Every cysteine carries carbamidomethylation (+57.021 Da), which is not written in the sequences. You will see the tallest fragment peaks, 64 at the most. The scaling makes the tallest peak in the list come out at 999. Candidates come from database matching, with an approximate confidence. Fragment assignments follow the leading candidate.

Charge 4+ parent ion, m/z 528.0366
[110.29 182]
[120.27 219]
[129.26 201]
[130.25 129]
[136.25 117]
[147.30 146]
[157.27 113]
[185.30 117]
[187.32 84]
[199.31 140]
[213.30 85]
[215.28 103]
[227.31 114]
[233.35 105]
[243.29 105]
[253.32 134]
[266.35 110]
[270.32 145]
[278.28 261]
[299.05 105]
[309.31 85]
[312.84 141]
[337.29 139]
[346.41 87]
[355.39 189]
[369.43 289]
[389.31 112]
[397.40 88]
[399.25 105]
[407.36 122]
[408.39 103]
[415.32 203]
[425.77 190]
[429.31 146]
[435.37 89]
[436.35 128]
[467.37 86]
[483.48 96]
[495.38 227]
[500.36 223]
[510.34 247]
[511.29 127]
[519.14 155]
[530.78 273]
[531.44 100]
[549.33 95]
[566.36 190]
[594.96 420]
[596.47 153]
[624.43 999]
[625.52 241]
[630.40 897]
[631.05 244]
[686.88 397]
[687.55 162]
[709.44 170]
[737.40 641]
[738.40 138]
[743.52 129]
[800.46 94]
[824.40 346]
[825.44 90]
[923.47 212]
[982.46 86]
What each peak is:
m/z 278.28: y2
m/z 824.40: y7
m/z 923.47: y8
m/z 530.78: y9(2+)
m/z 566.36: y10(2+)
m/z 594.96: y11(2+)
m/z 630.40: y12(2+)
m/z 686.88: y13(2+)
m/z 743.52: y14(2+)
m/z 270.32: b2
m/z 495.38: b5
m/z 624.43: b6
m/z 312.84: b6(2+)
m/z 737.40: b7
m/z 369.43: b7(2+)
m/z 425.77: b8(2+)
m/z 467.37: a5
m/z 709.44: a7
m/z 407.36: y3 or b4-17
m/z 625.52: b6 iso1
m/z 738.40: b7 iso1
m/z 825.44: y7 iso1
Peptide call: LRPGAELLAGAHVGNFVEMK
Assignment confidence: secure
Modified residues: none; Chemical formula: C94H153N27O26S; Calculated monoisotopic mass: 2108.1201 Da; Precursor mass error: -1.3 ppm; Bonds covered: 11 of 19; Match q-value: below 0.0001; Observed mass: 2108.117 Da

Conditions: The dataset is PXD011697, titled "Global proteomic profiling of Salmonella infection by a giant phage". Source organism: Salmonella phage SPN3US. Sample conditions: material: cells; medium: M9CA medium with glucose. Digestion of the proteins employed trypsin. Tandem mass spectra were obtained on Orbitrap Fusion Lumos. Fragment m/z values are accurate only to about 0.5.